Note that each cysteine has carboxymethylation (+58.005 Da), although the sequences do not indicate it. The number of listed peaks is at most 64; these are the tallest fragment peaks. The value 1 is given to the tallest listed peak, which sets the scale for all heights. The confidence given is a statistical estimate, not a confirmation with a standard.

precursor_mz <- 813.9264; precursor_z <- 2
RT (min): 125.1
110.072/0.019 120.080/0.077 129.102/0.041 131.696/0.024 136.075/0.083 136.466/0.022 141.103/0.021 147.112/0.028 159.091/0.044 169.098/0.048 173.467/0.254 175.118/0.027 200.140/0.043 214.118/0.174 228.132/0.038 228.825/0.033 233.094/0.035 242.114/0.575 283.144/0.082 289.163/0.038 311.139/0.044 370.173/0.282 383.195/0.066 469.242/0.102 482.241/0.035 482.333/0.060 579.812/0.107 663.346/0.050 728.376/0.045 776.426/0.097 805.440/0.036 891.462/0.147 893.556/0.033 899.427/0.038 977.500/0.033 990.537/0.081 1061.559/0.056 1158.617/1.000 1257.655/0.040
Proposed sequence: [Formyl]-GGVQVPAVDISSSLGGR
Estimated confidence: highly likely, 85%
Mods: formylation on the N-terminus
Calculated monoisotopic mass: 1625.8373 Da
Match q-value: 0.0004
Taxon: Homo sapiens
Residues whose order the peaks leave open: G1-V3, S11-L14
Marked peaks:
141.103	internal PA-CO
169.098	internal PA
175.118	y1
214.118	a3
242.114	b3
289.163	y3
370.173	b4
383.195	internal PAVD
469.242	b5
579.812	y12++
663.346	y7
776.426	y8
891.462	y9
990.537	y10
1061.559	y11
1158.617	y12

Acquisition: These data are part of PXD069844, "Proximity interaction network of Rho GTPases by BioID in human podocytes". Species: Homo sapiens. Experimental condition: material: immortalized podocytes, streptavidin pulldown; treatment: BioID bait Rac1; genotype: nucleotide-free mutant. Digestion was done with trypsin. Instrument = Orbitrap Fusion.